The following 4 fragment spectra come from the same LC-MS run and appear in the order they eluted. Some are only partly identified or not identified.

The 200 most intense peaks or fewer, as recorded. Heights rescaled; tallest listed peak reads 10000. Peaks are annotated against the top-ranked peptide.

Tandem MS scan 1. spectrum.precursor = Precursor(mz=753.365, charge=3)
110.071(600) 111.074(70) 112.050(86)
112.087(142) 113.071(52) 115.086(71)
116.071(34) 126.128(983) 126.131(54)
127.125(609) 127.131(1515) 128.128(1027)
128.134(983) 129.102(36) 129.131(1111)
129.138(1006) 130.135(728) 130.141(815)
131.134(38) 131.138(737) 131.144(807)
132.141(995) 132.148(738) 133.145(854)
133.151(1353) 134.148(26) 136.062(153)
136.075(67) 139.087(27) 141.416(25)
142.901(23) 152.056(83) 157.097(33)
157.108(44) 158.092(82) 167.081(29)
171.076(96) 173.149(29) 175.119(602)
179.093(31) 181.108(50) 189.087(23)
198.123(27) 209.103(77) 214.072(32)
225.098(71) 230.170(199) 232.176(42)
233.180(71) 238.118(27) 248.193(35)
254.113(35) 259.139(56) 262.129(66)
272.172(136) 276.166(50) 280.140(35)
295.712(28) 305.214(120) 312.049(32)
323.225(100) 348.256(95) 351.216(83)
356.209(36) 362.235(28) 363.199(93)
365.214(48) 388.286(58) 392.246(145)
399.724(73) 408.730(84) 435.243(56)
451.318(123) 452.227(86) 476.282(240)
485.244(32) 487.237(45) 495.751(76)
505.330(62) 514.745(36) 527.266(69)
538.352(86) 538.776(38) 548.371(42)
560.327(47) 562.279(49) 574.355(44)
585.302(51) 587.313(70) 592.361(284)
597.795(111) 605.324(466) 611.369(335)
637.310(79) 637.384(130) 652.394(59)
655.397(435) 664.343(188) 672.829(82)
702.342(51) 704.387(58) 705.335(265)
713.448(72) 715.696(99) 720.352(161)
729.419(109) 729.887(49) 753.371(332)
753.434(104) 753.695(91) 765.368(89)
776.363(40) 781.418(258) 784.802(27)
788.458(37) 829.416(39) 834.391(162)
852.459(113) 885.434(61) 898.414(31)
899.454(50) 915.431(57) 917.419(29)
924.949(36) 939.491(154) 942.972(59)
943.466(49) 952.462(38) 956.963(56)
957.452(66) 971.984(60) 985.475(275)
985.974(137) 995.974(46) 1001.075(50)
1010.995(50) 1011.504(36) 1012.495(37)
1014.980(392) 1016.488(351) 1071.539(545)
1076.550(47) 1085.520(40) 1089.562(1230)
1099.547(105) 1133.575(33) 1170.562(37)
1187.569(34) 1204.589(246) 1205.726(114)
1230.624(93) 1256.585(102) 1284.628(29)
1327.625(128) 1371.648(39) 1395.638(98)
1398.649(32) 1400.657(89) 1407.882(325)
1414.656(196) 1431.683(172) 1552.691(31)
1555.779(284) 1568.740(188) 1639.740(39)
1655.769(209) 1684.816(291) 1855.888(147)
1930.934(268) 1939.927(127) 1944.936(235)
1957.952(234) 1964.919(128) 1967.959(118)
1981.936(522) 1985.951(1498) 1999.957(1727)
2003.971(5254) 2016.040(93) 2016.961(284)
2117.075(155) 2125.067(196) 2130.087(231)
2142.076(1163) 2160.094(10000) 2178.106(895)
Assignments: 175.119: y1 +R | 276.166: y2 +T | 363.199: y3 +S | 476.282: y4 +I | 605.324: y5 +E | 720.352: y6 +D | 495.751: y8++ +NR | 1089.562: y9 +V | 1204.589: y10 +D | 392.246: b1 +[TMTpro]-S | 505.330: b2 +L | 592.361: b3 +S | 729.419: b4 +H | 365.214: b4++ | 157.108: y1-H2O | 158.092: y1-NH3 | 259.139: y2-NH3 | 587.313: y5-H2O | 702.342: y6-H2O | 487.237: y8-NH3++ | 1187.569: y10-NH3 | 637.310: y11-H2O++ | 672.829: y12-H2O++ | 1431.683: y13-H3PO4 | 1568.740: y14-H3PO4 | 1655.769: y15-H3PO4 | 574.355: b3-H2O | 356.209: b4-H2O++ | 399.724: b5-H3PO4++ | 435.243: b6-H3PO4++ | 1071.539: b8-H3PO4 | 1555.779: b12-H3PO4 | 1684.816: b13-H3PO4 | 899.454: b14-H3PO4++ | 942.972: b15-H3PO4++ | 485.244: DVNR internal | 110.071: immonium H | 112.087: immonium R-NH3 | 305.214: tag ion | 126.128: reporter ion | 126.131: reporter ion | 127.125: reporter ion | 127.131: reporter ion | 128.128: reporter ion | 128.134: reporter ion | 129.131: reporter ion | 129.138: reporter ion | 130.135: reporter ion | 130.141: reporter ion | 131.134: reporter ion | 131.138: reporter ion | 131.144: reporter ion | 132.141: reporter ion | 132.148: reporter ion | 133.145: reporter ion | 133.151: reporter ion | 134.148: reporter ion | 111.074: immonium H isotope | 943.466: b15-H3PO4++ isotope
Leading candidate: [TMTpro]-SLSHS[Phospho]ASDVNRDEISTR
Match probability: 0.65
Not ruled out: [TMTpro]-SLSHSAS[Phospho]DVNRDEISTR (confidence 0.30)
The fragments leave the site open.

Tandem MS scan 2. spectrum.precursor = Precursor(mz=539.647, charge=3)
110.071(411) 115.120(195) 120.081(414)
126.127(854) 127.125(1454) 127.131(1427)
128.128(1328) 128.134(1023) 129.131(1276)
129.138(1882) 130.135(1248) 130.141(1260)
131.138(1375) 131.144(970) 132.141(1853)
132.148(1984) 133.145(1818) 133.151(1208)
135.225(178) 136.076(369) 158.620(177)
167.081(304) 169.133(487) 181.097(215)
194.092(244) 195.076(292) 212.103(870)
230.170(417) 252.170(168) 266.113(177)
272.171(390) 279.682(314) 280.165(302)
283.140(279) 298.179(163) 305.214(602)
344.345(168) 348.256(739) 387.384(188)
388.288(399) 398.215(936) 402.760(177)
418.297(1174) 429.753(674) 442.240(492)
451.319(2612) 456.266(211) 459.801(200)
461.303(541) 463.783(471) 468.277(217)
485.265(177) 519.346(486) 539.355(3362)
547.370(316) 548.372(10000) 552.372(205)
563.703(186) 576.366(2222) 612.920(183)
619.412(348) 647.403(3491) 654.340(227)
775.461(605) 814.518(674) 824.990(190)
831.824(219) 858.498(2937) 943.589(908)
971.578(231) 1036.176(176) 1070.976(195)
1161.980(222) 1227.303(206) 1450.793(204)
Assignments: 451.319: y1 +K[TMTpro] | 548.372: y2 +P | 418.297: b1 +[TMTpro]-I | 519.346: b2 +T | 576.366: b3 +G | 647.403: b4 +A | 775.461: b5 +Q | 943.589: y6-H3PO4 | 858.498: b6-H3PO4 | 971.578: b7-H3PO4 | 619.412: a4 | 305.214: tag ion | 126.127: reporter ion | 127.125: reporter ion | 127.131: reporter ion | 128.128: reporter ion | 128.134: reporter ion | 129.131: reporter ion | 129.138: reporter ion | 130.135: reporter ion | 130.141: reporter ion | 131.138: reporter ion | 131.144: reporter ion | 132.141: reporter ion | 132.148: reporter ion | 133.145: reporter ion | 133.151: reporter ion
Leading candidate: [TMTpro]-ITGAQT[Phospho]LPK[TMTpro]
Match probability: 0.99
Not ruled out: n/a

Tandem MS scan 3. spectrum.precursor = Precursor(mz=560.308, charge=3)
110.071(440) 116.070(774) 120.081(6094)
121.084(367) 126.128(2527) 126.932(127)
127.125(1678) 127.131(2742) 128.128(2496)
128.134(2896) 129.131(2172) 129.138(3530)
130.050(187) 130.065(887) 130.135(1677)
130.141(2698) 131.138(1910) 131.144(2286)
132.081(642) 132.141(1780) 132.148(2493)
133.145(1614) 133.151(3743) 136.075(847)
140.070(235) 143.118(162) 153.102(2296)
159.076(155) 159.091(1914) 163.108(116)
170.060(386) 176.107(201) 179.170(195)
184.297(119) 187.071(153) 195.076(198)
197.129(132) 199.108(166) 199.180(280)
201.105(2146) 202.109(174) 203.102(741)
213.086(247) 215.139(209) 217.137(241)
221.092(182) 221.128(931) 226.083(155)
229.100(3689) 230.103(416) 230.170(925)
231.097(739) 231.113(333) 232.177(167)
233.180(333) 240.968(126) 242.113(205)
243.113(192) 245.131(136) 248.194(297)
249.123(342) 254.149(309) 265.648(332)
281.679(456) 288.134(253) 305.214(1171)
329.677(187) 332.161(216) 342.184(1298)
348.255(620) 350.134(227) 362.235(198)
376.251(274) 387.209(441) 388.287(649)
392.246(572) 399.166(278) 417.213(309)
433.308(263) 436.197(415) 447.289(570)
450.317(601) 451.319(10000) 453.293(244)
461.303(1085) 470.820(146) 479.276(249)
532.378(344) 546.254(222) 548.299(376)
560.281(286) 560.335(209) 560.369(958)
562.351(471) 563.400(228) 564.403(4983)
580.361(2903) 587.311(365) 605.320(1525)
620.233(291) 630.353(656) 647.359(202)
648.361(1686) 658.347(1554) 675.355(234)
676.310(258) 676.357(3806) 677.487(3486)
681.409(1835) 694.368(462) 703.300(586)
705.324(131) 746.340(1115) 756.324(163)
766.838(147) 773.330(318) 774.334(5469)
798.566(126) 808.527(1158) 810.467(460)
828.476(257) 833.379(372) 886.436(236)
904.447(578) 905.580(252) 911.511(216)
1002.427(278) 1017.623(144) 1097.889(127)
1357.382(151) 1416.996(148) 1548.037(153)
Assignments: 451.319: y1 +K[TMTpro] | 564.403: y2 +I | 677.487: y3 +L | 808.527: y4 +M | 905.580: y5 +P | 453.293: y5++ | 392.246: b1 +[TMTpro]-S | 479.276: b2 +S | 703.300: b4 +S[Phospho]G | 774.334: b5 +A | 1002.427: b7 +PM | 433.308: y1-H2O | 548.299: b3-H3PO4 | 605.320: b4-H3PO4 | 676.357: b5-H3PO4 | 756.324: b5-H2O | 904.447: b7-H3PO4 | 746.340: a5 | 342.184: PML internal | 305.214: tag ion | 126.128: reporter ion | 127.125: reporter ion | 127.131: reporter ion | 128.128: reporter ion | 128.134: reporter ion | 129.131: reporter ion | 129.138: reporter ion | 130.135: reporter ion | 130.141: reporter ion | 131.138: reporter ion | 131.144: reporter ion | 132.141: reporter ion | 132.148: reporter ion | 133.145: reporter ion | 133.151: reporter ion
Leading candidate: [TMTpro]-SSS[Phospho]GAPMLIK[TMTpro]
Match probability: 0.90
Not ruled out: [TMTpro]-SS[Phospho]SGAPMLIK[TMTpro] (confidence 0.05)
The fragments leave the site open.

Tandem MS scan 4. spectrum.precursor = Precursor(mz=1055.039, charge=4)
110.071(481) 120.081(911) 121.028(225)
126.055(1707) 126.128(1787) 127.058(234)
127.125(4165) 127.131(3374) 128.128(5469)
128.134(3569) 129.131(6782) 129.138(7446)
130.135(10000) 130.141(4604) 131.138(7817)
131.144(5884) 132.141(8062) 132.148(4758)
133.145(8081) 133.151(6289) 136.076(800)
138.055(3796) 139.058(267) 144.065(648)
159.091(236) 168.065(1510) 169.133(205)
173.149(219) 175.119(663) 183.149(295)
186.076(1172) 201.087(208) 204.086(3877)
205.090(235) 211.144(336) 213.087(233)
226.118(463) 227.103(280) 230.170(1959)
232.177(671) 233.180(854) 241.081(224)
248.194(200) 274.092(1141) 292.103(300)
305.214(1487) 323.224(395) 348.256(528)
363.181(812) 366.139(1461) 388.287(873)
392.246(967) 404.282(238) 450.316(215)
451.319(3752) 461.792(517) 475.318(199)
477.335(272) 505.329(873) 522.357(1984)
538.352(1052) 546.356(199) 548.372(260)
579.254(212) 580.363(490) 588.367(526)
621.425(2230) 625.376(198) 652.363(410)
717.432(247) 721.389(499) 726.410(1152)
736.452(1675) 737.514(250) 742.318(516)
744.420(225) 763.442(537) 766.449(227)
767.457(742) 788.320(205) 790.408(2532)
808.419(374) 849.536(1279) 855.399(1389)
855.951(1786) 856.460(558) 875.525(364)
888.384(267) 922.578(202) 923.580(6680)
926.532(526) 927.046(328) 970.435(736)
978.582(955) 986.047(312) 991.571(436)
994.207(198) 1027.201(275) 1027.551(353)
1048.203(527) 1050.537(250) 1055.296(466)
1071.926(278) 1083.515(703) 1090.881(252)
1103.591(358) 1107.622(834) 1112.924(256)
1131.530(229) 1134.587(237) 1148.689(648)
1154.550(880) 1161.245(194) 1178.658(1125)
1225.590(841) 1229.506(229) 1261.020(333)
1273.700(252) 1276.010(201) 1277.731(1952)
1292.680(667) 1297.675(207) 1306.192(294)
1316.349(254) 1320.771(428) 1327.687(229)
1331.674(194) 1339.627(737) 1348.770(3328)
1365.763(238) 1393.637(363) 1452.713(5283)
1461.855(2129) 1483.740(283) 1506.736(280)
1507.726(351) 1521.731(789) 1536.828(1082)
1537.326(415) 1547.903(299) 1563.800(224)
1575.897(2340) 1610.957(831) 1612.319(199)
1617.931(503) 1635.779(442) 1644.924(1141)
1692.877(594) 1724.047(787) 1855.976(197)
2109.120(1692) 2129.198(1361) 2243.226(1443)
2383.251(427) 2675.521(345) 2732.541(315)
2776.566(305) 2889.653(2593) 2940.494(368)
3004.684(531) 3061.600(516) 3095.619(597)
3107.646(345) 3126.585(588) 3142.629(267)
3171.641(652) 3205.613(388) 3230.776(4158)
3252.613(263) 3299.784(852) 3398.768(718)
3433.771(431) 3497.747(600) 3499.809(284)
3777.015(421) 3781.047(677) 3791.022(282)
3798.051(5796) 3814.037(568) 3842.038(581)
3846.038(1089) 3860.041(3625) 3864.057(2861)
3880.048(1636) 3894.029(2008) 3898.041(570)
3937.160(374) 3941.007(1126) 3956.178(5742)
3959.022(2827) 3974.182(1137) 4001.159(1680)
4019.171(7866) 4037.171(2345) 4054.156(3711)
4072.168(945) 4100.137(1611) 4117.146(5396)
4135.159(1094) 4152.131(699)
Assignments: 451.319: y1 +K[TMTpro] | 522.357: y2 +A | 621.425: y3 +V | 736.452: y4 +D | 849.536: y5 +I | 978.582: y6 +E | 1107.622: y7 +E | 1178.658: y8 +A | 1610.957: y9 +K[TMTpro] | 1724.047: y10 +L | 927.046: y11++ +E | 991.571: y12++ +E | 2129.198: y13 +F | 926.532: y16+++ +TK[TMTpro]D | 3398.768: y21 | 392.246: b1 +[TMTpro]-S | 505.329: b2 +L | 652.363: b3 +M[Oxidation] | 1161.245: b21+++ | 588.367: b3-CH4SO | 721.389: b4-H3PO4 | 888.384: b5-H3PO4 | 1229.506: b8-H3PO4 | 477.335: a2 | 1050.537: prec-H2O++++ | 120.081: immonium F | 305.214: tag ion | 126.128: reporter ion | 127.125: reporter ion | 127.131: reporter ion | 128.128: reporter ion | 128.134: reporter ion | 129.131: reporter ion | 129.138: reporter ion | 130.135: reporter ion | 130.141: reporter ion | 131.138: reporter ion | 131.144: reporter ion | 132.141: reporter ion | 132.148: reporter ion | 133.145: reporter ion | 133.151: reporter ion
Leading candidate: [TMTpro]-SLM[Oxidation]S[Phospho]S[Phospho]PEDLTK[TMTpro]DFEELK[TMTpro]AEEIDVAK[TMTpro]
Match probability: 0.80
Not ruled out: [TMTpro]-SLM[Oxidation]SS[Phospho]PEDLT[Phospho]K[TMTpro]DFEELK[TMTpro]AEEIDVAK[TMTpro] (confidence 0.05)
The fragments leave the site open.

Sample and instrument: Sample organism: Rattus norvegicus. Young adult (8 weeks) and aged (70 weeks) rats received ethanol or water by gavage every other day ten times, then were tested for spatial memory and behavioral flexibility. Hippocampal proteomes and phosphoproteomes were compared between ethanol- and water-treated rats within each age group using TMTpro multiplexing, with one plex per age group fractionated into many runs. Sample details: material: hippocampus; time: aged (70 weeks old at start); extract: phosphopeptide enrichment; tmt mix: ethanol gavage and water gavage rats; fraction: 4. Digestion of the proteins employed trypsin. The measurements were made on Q Exactive HF.